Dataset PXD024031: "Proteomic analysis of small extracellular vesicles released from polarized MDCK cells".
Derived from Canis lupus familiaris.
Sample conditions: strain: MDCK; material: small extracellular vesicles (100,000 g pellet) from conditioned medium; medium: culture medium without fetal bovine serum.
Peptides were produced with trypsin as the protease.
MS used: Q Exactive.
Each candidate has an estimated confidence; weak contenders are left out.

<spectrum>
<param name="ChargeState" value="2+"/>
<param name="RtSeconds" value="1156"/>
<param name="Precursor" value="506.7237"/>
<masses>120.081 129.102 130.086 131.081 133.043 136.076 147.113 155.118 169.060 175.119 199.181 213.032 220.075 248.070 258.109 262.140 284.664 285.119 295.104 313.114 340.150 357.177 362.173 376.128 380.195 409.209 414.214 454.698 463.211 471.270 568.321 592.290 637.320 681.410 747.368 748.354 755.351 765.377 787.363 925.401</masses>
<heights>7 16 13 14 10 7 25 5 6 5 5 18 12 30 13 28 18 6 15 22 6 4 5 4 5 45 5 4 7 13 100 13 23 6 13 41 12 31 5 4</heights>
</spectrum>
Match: SC[Carbamidomethyl]QEVFDK, 0.99
Elemental formula: C42H65N11O16S; Precursor error: -0.3 ppm; Intensity explained: 54%; Protein: Beta-1,4-glucuronyltransferase 1 (B4GAT1, A0A8C0SGA3); Protein positions: 398-405; Protein's organism: Canis lupus
Assigned peaks:
mz,ion
120.081,immonium F
129.102,y1-H2O
130.086,y1-NH3
133.043,immonium C(cam)
147.113,y1
220.075,a2
248.070,b2
258.109,int(QE)
262.140,y2
357.177,int(QEV)
362.173,int(VFD)
376.128,b3
409.209,y3
454.698,y7-NH3++
463.211,y7++
637.320,y5
747.368,y6-H2O
748.354,y6-NH3
765.377,y6
925.401,y7